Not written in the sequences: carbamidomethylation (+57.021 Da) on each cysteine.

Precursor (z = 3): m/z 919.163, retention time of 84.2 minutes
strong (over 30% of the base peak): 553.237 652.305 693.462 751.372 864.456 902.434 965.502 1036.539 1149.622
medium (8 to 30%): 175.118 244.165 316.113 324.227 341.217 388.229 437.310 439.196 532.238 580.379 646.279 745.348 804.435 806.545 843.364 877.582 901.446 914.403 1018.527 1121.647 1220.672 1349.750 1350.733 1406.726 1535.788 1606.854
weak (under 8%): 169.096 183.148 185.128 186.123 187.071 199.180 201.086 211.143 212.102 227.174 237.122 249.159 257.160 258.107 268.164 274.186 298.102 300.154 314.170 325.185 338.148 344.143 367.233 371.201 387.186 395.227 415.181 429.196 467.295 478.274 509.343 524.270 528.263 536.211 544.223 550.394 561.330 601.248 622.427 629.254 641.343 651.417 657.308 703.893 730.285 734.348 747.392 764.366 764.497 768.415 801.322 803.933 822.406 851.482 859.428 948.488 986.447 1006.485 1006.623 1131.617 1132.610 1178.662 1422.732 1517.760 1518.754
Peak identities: y1 = 175.118; y2 = 338.148; y3 = 439.196; y4 = 553.237; y5 = 652.305; y6 = 751.372; y7 = 864.456; y8 = 965.502; y9 = 1036.539; y10 = 1149.622; y13 = 1406.726; b3 = 257.160; b5 = 467.295; b6 = 580.379; b7 = 693.462; b8 = 806.545; b9 = 877.582; b10 = 1006.623; b11 = 1121.647; b11++ = 561.330; b13 = 1349.750; b14++ = 703.893; b15++ = 768.415; b16 = 1606.854; b16++ = 803.933; y4-NH3 = 536.211; y6-NH3 = 734.348; y9-H2O = 1018.527; y10-H2O = 1131.617; y14-H2O = 1517.760; b4-NH3++ = 169.096; int PL-CO = 183.148; int IA = 185.128; int GK = 186.123; int EG = 187.071; int LL-CO = 199.180; int AE = 201.086; int PL = 211.143; int LL = 227.174; int GEA = 258.107; int AED-H2O = 298.102; int IAE = 314.170; int AED = 316.113; int PLL = 324.227; int EDV = 344.143; int AEDV = 415.181; int IAED = 429.196; int PLLI = 437.310; int PLLII = 550.394; b16++ isotope = 804.435; y14-H2O isotope = 1518.754
Plausible peptides:
#1 AGKPLLIIAEDVEGEALATLVVNTM[Dioxidation]R (confidence 0.90)
Modifications: dioxidation on M25
Molecular formula: C120H207N31O40S
Calculated monoisotopic mass: 2754.4837 Da
Intensity explained: 69%
Cleavages seen: 21 of 25
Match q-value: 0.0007
Observed mass: 2754.467 Da

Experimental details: The proteins had been digested by trypsin. The fragmentation method was HCD, and the measurements were made on Orbitrap Fusion Lumos.